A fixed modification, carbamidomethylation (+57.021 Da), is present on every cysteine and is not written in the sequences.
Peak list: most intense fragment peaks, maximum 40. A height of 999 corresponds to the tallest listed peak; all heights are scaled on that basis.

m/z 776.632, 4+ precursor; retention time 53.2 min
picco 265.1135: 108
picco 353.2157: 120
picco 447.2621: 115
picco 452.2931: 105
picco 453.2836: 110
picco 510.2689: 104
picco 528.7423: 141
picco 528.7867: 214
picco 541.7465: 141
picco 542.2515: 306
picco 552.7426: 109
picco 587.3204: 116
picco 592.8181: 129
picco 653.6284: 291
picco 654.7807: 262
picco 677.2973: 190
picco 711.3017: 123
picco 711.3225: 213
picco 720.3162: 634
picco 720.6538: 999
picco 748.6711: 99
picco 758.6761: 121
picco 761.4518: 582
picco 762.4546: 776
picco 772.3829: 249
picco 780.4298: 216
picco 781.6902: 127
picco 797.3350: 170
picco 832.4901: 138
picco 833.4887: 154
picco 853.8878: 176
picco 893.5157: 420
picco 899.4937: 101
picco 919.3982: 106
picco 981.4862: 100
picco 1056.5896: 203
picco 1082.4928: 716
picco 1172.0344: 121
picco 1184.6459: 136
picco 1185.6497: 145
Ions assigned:
  761.4518 y7
  832.4901 y8 +A
  528.7423 b8^2
  654.7807 b10^2 +HD
  711.3225 b11^2 +I
  853.8878 b14^2 +GLD
  653.6284 b16^3 +HD
  720.3162 b18^3 +AE
  1172.0344 b20^2 +LA
  781.6902 b20^3
  353.2157 internal-LAPA
  447.2621 internal-YAVL
  720.6538 b18^3+i
Leading candidate: FRDEELEHHDIGLDHDAELAPAYAVLK - fairly high
Calculated monoisotopic mass: 3102.5047 Da
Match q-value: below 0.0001
Protein match: NADPH-dependent 3-demethoxyubiquinone 3-hydroxylase, mitochondrial (COQ7, Q99807)
Precursor neutral mass: 3102.499 Da

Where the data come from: The biological material was derived from Homo sapiens. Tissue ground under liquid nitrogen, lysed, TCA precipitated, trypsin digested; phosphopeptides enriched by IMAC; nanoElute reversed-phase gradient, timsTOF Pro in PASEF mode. Digest: trypsin.